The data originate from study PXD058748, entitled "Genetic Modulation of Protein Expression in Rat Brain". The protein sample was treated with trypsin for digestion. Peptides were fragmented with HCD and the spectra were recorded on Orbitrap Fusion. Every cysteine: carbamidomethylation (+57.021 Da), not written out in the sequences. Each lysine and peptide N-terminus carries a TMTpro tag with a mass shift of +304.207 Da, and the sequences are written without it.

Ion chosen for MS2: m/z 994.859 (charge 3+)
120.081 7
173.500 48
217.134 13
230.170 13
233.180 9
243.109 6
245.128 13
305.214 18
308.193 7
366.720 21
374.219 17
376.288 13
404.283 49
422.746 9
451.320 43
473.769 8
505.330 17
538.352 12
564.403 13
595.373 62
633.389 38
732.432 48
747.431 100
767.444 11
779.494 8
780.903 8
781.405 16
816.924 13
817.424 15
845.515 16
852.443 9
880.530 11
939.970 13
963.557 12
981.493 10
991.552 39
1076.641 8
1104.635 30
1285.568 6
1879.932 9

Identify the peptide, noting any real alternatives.
1. VTQNPFIPTFGDDQCLLHGSK - 0.99

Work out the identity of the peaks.
747.431	b4
595.373	y3
404.283	b1
732.432	y4
451.320	y1
991.552	b6
633.389	b3
1104.635	b7
366.720	y4^2
305.214	cleaved tag
505.330	b2
845.515	y5
217.134	internal-PF-CO
376.288	a1
245.128	internal-PF
939.970	y14^2
963.557	a6
538.352	y2
1076.641	a7
120.081	immonium F
243.109	internal-QN

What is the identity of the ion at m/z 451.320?
m/z: 451.320 | Ion: y1 | Description: the last residue (K), charge 1+

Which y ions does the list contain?
y1, y2, y3, y4, y5 and y14.